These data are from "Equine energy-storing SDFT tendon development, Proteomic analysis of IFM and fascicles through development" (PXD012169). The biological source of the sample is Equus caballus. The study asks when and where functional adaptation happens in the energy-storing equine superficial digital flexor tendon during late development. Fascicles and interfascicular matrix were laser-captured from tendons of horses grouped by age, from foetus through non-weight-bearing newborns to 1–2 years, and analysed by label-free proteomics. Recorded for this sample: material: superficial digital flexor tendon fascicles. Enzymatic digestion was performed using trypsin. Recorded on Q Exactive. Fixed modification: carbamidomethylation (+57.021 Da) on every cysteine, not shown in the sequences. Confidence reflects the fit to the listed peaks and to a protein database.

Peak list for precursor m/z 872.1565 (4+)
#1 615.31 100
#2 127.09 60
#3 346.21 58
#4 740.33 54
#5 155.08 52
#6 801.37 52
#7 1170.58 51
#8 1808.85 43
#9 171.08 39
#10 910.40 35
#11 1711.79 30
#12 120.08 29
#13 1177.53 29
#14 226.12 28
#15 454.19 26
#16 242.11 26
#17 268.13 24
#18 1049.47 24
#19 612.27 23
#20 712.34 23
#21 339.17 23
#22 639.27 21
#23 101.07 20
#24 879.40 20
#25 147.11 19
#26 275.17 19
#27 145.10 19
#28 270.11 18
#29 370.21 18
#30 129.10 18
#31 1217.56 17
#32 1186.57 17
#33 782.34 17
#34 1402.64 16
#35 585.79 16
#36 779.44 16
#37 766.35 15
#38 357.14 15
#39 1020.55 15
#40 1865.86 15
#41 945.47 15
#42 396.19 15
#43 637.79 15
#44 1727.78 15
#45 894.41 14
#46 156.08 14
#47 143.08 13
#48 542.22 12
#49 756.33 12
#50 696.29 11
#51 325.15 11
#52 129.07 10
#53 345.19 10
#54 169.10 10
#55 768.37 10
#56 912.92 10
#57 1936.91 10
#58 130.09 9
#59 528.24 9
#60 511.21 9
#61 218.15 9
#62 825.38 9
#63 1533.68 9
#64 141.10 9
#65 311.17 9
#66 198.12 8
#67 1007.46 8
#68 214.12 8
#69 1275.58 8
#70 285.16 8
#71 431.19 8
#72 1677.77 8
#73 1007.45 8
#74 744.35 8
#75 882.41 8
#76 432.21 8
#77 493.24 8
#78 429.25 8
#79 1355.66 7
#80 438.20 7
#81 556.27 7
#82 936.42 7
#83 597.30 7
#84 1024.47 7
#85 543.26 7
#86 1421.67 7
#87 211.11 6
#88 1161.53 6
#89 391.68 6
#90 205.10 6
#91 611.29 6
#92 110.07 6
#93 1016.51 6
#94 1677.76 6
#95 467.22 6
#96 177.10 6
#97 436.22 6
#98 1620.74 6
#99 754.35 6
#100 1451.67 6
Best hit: no peptide assigned
Observed mass: 3484.597 Da